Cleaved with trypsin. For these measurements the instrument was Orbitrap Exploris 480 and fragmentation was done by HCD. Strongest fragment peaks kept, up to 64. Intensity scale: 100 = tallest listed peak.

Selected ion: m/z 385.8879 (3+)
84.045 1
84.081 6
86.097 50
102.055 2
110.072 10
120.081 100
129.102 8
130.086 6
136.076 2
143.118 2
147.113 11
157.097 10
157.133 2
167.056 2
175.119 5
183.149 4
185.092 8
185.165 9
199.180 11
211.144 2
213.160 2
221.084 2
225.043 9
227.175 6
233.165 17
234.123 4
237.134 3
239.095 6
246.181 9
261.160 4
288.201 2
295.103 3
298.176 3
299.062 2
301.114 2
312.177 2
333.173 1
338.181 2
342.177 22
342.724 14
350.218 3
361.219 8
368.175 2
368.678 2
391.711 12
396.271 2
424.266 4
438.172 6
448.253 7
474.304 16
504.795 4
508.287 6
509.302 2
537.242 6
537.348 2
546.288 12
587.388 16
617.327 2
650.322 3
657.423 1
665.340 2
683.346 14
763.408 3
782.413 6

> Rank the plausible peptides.
FLIVHGNEVK (99%)

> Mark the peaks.
120.08 imm F; 86.10 imm L/I; 342.18 y6++; 233.17 a2; 683.35 y6; 391.71 y7++; 546.29 y5; 147.11 y1; 199.18 int. LI-CO; 110.07 imm H; 185.17 int. IV-CO; 246.18 y2; 129.10 y1-H2O; 448.25 y8++; 130.09 y1-NH3; 227.18 int. LI; 782.41 y7; 84.08 imm K-NH3; 438.17 int. HGNE; 261.16 b2; 504.80 y9++; 350.22 int. IVH; 237.13 int. VH; 213.16 int. IV; 102.06 imm E; 301.11 int. GNE; 665.34 y6-H2O; 333.17 y6-H2O++; 84.05 imm E-H2O
Probable second peptide in the scan: SPLLSVR (2+), giving 175.12 y1; 185.09 b2; 298.18 b3; 361.22 y3; 474.30 y4; 587.39 y5